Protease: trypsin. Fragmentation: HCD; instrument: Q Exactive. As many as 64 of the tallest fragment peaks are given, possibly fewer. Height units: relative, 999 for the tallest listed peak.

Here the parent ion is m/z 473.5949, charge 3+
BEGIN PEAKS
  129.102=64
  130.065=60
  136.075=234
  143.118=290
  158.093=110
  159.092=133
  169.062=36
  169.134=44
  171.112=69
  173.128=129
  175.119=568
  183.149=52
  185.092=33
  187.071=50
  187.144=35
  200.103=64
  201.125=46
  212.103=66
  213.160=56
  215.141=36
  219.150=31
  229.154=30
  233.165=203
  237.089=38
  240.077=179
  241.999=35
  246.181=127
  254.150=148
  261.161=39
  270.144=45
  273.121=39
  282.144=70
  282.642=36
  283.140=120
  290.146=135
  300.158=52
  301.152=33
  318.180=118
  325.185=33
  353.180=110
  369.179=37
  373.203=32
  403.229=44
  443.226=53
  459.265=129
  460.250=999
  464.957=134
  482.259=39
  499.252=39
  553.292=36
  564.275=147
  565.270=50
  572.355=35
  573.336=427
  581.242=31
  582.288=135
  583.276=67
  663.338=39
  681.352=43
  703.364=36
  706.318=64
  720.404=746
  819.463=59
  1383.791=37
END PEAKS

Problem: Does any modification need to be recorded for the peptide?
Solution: Yes, specifically deamidation on N12.

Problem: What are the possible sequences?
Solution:
1) EGIAQTVFLGLN[Deamidated]R (99%)

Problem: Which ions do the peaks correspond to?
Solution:
460.250 → y4
720.404 → y6
175.119 → y1
573.336 → y5
143.118 → internal GI-CO
233.165 → internal FL-CO
290.146 → y2
582.288 → b6-H2O
173.128 → internal TV-CO
283.140 → internal AQT-H2O
318.180 → internal FLG
158.093 → y1-NH3
353.180 → b4-H2O
282.144 → b3-H2O
171.112 → internal GI
583.276 → b6-NH3
200.103 → internal AQ
819.463 → y7
443.226 → y4-NH3
300.158 → b3
187.071 → b2
201.125 → internal TV
403.229 → y3
681.352 → b7-H2O
499.252 → b5
261.161 → internal FL
273.121 → y2-NH3
169.062 → b2-H2O
301.152 → internal AQT

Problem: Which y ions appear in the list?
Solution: y1, y2, y3, y4, y5, y6 and y7.

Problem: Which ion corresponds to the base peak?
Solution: m/z 460.250 is due to y4, that is, the last 4 residues (GLNR), charge 1+.

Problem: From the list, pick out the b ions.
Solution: b2, b3 and b5.

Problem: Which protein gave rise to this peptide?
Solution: Glutathione synthetase (GSS, P48637), residues 113 to 125.